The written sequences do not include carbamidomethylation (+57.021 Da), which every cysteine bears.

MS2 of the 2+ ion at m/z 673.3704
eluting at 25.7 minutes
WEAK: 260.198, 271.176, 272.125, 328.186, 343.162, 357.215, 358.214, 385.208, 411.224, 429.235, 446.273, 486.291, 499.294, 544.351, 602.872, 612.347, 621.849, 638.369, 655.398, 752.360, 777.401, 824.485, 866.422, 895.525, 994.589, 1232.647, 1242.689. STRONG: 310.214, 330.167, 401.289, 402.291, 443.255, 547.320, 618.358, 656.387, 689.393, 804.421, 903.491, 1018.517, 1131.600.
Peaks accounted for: 446.27 -> y4 | 547.32 -> y5 | 618.36 -> y6 | 689.39 -> y7 | 804.42 -> y8 | 903.49 -> y9 | 1018.52 -> y10 | 1131.60 -> y11 | 1232.65 -> y12 | 443.26 -> b4 | 310.21 -> b3-H2O | 328.19 -> int LDV | 330.17 -> int TLD | 429.24 -> int TLDV
Potential peptides:
1. LTLDVDAATATVR (confidence 99%)
Theoretical neutral mass: 1344.7249 Da; Precursor error: +1.0 ppm; Intensity explained: 61%; Bonds covered: 9 of 12; Species: Myxococcus xanthus; Precursor neutral mass: 1344.726 Da

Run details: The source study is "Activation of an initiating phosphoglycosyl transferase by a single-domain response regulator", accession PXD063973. organism=Myxococcus xanthus DK 1622. Sample details: strain: DK1622 background; material: cells. Protease used: trypsin. Measured on Orbitrap Exploris 480 (HCD).